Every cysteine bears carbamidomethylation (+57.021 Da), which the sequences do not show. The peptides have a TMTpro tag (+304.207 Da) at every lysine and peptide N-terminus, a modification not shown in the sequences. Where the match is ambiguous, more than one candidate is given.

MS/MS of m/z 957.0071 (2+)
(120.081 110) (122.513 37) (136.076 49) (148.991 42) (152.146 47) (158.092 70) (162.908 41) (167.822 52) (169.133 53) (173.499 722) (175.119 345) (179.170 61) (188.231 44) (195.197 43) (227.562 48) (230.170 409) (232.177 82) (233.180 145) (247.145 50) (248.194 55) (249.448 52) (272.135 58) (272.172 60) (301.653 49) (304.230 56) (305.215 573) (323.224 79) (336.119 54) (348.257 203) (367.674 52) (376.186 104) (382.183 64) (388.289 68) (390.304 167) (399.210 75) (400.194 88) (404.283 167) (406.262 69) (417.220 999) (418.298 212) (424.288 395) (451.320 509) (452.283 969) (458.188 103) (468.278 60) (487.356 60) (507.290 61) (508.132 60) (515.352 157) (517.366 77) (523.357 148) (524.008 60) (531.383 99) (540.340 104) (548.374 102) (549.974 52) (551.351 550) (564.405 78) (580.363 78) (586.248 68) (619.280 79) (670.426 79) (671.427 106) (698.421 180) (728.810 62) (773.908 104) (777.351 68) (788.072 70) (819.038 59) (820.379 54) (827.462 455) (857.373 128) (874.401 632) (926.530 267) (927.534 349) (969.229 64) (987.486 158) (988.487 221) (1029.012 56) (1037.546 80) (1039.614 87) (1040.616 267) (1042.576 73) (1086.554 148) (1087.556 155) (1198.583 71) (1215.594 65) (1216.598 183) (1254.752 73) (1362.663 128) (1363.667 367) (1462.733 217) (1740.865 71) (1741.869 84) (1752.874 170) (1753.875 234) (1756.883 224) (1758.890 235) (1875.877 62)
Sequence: FVFEVIPASSDQNR (very strong, 99%)
Chemical formula: C80[13C]7H134N20[15N]2O26
Theoretical neutral mass: 1912.0015 Da
Error: -1.0 ppm
Matched intensity: 46%
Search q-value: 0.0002
Source protein: Rho GTPase activating protein 25 (Arhgap25, A0A8I6A5M6)
Location: 112-125
Protein's organism: Rattus norvegicus
Residues the ladder does not order: A8-S9, S10-D11, Q12-N13
Peak identities: 175.119 (y1+); 417.220 (y3+); 619.280 (y5+); 777.351 (y7+); 874.401 (y8+); 987.486 (y9+); 1086.554 (y10+); 1215.594 (y11+); 1362.663 (y12+); 452.283 (b1+); 551.351 (b2+); 698.421 (b3+); 827.462 (b4+); 926.530 (b5+); 1039.614 (b6+); 158.092 (y1-NH3+); 272.135 (y2-NH3+); 399.210 (y3-H2O+); 400.194 (y3-NH3+); 857.373 (y8-NH3+); 424.288 (a1+); 523.357 (a2+); 670.426 (a3+); 376.186 (internal VFE); 458.188 (internal PASSD); 586.248 (internal PASSDQ); 120.081 (immonium F); 305.215 (tag ion); 1087.556 (y10+ M+1)

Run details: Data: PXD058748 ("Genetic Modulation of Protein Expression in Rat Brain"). The sample is from Rattus norvegicus. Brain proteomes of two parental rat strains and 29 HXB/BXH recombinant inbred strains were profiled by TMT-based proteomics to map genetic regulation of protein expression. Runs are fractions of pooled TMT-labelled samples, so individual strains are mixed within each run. Experimental condition: material: whole brain. Cleaved with trypsin. Mass spectrometer: Orbitrap Fusion. Fragmentation method: HCD.